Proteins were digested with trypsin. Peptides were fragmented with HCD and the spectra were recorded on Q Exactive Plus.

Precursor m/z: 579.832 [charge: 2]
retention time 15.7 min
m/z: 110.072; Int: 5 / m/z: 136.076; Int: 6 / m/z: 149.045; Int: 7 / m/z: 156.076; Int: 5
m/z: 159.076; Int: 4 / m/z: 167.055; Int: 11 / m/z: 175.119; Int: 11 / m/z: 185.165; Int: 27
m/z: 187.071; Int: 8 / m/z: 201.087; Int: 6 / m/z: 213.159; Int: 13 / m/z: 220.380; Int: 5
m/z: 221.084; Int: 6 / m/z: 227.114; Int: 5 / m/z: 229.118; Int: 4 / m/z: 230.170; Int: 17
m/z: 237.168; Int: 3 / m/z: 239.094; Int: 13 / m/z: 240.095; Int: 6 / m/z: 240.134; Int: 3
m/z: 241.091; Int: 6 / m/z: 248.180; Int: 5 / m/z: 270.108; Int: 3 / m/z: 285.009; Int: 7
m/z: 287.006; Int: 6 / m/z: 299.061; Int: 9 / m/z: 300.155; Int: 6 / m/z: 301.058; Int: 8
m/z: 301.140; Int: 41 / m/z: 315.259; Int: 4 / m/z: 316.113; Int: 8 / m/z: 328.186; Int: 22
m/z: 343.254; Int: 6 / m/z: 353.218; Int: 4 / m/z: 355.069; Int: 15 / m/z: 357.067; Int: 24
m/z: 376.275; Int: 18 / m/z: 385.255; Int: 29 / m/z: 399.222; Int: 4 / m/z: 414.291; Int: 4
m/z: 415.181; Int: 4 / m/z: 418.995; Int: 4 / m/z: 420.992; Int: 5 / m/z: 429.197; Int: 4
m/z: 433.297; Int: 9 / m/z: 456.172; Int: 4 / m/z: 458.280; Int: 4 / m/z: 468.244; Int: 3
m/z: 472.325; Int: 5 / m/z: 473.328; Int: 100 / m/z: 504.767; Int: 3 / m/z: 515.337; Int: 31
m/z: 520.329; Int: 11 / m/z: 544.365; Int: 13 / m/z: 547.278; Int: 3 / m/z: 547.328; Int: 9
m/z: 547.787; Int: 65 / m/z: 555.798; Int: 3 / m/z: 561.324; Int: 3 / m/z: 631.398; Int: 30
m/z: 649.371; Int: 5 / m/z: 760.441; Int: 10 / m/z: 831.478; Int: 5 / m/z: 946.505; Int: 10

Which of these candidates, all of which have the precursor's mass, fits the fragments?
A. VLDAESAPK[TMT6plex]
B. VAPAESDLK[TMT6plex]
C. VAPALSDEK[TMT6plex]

A. b and y ions matched in the spectrum: 10 for A, 2 for B and 1 for C.

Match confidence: 0.99
Fragment assignments: y2 (473.328), y4 (631.398), a2 (185.165), b3 (328.186), y1 (376.275), cleaved tag (230.170), y3 (544.365), b2 (213.159), y5 (760.441), y7 (946.505), internal DAE (316.113), internal LDA (300.155), y6 (831.478), internal LDAE (429.197), b4 (399.222)